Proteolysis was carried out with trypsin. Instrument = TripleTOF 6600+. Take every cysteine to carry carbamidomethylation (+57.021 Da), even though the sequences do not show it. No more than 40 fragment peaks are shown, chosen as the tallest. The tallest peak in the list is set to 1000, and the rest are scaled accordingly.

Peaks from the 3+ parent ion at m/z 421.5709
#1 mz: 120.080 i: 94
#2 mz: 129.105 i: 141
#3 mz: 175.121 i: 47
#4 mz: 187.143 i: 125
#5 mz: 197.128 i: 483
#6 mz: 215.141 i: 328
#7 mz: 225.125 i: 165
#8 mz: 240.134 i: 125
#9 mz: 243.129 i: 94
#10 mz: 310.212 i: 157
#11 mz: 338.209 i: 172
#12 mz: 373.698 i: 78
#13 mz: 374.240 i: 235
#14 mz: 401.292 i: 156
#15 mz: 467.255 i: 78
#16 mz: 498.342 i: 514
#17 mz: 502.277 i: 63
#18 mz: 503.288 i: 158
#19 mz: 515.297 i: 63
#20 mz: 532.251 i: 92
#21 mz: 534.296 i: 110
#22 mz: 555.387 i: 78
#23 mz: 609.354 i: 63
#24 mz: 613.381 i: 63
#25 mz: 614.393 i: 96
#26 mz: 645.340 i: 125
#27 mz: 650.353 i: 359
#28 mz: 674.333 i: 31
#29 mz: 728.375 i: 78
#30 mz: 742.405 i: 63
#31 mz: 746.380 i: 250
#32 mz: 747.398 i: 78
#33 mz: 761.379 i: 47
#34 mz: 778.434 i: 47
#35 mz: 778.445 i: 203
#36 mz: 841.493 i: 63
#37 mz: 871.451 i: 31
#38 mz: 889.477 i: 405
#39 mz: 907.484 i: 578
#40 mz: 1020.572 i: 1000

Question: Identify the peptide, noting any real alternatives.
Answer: ELIEKFELNK [99%]

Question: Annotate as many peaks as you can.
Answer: y3 at 374.240, y4 at 503.288, y5 at 650.353, y6 at 778.445, y7 at 907.484, y8 at 1020.572, b2 at 243.129, b7 at 889.477, y8-NH3^2 at 502.277, b2-H2O at 225.125, b3-H2O at 338.209, b4-H2O at 467.255, b6-H2O at 742.405, b7-H2O at 871.451, a2 at 215.141, immonium F at 120.080

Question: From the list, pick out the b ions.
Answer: b2 and b7.

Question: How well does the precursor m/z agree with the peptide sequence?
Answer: m/z (calc) = 421.5712; error = -0.7 ppm.